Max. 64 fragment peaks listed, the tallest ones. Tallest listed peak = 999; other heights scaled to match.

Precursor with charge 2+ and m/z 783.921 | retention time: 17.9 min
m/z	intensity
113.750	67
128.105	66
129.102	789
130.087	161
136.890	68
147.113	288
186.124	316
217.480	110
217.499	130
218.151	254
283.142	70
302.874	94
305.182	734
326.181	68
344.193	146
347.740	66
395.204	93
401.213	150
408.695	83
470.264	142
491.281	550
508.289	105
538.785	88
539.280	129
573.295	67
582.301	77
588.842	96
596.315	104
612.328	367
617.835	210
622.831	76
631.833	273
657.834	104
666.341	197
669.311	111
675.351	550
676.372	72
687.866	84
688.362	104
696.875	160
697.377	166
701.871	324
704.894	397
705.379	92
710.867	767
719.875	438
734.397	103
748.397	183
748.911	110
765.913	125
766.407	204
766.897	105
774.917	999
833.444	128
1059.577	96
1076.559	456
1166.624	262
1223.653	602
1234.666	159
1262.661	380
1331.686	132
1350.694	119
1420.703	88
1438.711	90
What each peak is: 147.113 [y1], 218.151 [y2], 305.182 [y3], 491.281 [y5], 833.444 [y8], 1166.624 [y11], 1223.653 [y12], 612.328 [y12++], 676.372 [y13++], 704.894 [y14++], 748.397 [y15++], 344.193 [b4], 401.213 [b5], 734.397 [b8], 1076.559 [b11], 538.785 [b11++], 582.301 [b12++], 1262.661 [b13], 631.833 [b13++], 675.351 [b14++], 710.867 [b15++], 129.102 [y1-H2O], 130.087 [y1-NH3], 326.181 [b4-H2O], 573.295 [b12-H2O++], 622.831 [b13-H2O++], 1331.686 [b14-H2O], 666.341 [b14-H2O++], 701.871 [b15-H2O++], 1234.666 [a13], 774.917 [prec-H2O++], 186.124 [internal GK]
First choice: ASGKGPHVRADSVSAK
Conf.: 0.99
Calculated monoisotopic mass: 1565.8274 Da | Matched intensity: 73% | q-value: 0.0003 | Source protein: Treacle protein (Tcof1, O08784) | Residues: 298-313

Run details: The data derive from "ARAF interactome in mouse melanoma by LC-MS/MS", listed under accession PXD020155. Organism(s): Mus musculus. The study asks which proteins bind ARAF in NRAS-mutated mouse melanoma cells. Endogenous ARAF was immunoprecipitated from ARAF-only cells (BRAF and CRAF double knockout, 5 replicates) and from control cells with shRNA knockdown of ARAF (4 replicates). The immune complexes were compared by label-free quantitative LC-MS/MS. The enzyme used for digestion was trypsin. Fragmentation by HCD; spectra measured on Q Exactive HF-X.